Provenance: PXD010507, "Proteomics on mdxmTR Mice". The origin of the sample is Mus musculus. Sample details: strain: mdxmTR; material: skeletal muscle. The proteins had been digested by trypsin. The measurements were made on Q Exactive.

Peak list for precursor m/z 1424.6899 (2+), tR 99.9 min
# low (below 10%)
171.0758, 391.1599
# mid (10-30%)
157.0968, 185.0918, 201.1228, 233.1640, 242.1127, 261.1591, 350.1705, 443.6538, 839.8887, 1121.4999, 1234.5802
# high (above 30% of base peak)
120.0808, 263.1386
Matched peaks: y2 at 263.1386 | Imm-F at 120.0808 | y3 at 350.1705 | int(SP-CO) at 157.0968 | b2 at 261.1591 | a2 at 233.1640 | b14^2+ at 839.8887 | int(SP) at 185.0918 | int(SL) at 201.1228 | b10 at 1234.5802 | b9 at 1121.4999 | int(FDQ) at 391.1599
Suggested sequence: LFDQFFGEHLLESDLFSTATSLSPF [high]
Modifications: none | Calculated monoisotopic mass: 2847.3643 Da | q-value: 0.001 | Species: Mus musculus | Cleavage: one end was not made by the enzyme